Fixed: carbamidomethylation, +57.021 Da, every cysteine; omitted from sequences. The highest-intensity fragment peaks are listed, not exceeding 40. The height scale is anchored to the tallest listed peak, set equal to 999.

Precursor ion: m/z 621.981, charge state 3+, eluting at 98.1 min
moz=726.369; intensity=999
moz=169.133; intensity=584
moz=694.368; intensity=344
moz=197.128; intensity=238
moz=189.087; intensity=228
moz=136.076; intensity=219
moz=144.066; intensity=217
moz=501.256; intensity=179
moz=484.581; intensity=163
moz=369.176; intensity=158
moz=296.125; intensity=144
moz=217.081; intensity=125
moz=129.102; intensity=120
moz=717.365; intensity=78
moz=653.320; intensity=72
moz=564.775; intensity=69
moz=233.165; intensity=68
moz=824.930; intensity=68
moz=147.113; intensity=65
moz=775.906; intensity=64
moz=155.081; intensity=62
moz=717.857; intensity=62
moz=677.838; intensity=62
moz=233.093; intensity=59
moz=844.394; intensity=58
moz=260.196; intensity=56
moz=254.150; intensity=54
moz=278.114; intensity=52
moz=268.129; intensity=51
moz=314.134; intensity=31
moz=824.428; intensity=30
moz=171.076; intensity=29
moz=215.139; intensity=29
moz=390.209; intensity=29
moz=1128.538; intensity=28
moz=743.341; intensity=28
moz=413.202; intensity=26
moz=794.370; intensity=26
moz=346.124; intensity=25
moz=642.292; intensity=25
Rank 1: DTPVPGVDQGM[Oxidation]KPHELK
How sure: probable
Modified residues: oxidation on M11
Formula: C80H130N22O27S
Intensity explained: 53%
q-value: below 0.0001
Observed mass: 1862.921 Da
Marked peaks: y1-H2O (129.102) | y1 (147.113) | a2 (189.087) | b2 (217.081) | VPG internal (254.150) | y2 (260.196) | b3-H2O (296.125) | b3 (314.134) | PGVD internal (369.176) | b4 (413.202) | y12²⁺ (677.838) | y13-CH4SO²⁺ (694.368) | y13-H2O²⁺ (717.365) | y13-NH3²⁺ (717.857) | y13²⁺ (726.369) | y14²⁺ (775.906) | y15²⁺ (824.428)
Further peaks fit a co-eluting peptide: YNSEEIGNLTTHDSQR (3+, m/z 621.95): b2 (278.114) | y3 (390.209) | y5 (642.292) | y6 (743.341) | y7 (844.394) | y10 (1128.538)

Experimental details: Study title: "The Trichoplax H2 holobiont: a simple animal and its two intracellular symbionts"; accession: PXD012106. The sample derives from Trichoplax sp. H2. Sample details: material: whole animals. Proteolytic enzyme: trypsin. Instrument: Q Exactive; fragmentation: HCD.